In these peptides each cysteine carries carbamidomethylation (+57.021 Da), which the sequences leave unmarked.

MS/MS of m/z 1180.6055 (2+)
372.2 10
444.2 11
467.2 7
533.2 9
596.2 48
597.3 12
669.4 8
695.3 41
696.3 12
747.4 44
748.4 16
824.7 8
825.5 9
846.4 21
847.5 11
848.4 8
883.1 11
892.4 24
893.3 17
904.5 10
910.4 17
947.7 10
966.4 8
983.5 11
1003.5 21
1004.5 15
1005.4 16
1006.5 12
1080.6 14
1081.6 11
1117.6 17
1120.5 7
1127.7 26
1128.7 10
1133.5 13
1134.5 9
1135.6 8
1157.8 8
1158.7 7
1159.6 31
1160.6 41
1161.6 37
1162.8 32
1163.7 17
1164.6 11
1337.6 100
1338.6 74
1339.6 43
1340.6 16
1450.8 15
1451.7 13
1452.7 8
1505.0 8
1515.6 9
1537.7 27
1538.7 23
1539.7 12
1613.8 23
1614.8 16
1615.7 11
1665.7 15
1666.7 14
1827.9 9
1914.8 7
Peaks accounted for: 1337.6 -> y11, 1338.6 -> y11 13C, 596.2 -> b5, 747.4 -> y6, 695.3 -> b6, 1160.6 -> y10-NH3, 1161.6 -> y10-NH3 13C, 1159.6 -> y10-H2O, 1537.7 -> y13, 892.4 -> b8-H2O, 1613.8 -> b14, 1538.7 -> y13 13C, 846.4 -> y7, 910.4 -> b8, 748.4 -> y6 13C, 1614.8 -> b14 13C, 1005.4 -> b9-H2O, 1665.7 -> y14, 1450.8 -> y12, 1080.6 -> y9, 1666.7 -> y14 13C, 1451.7 -> y12 13C, 696.3 -> b6 13C, 597.3 -> b5 13C, 883.1 -> y15++, 847.5 -> y7 13C, 1081.6 -> y9 13C, 983.5 -> y8, 947.7 -> y16++, 1827.9 -> b16, 533.2 -> y4, 669.4 -> y11++, 966.4 -> y8-NH3, 467.2 -> b4
Ranking: {"[-17.0265]-QLLEEVQSICPPHVTIMQVR": "secure"}
Error: -2.7 ppm
Measured neutral mass: 2359.196 Da
Order not shown by the fragments: Q1-E4, C10-P11, T15-I16, M17-R20

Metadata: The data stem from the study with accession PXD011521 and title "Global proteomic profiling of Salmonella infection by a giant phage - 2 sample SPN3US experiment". Protease used: trypsin. Instrument used: LTQ Orbitrap Velos. Fragment tolerance: 0.5 m/z.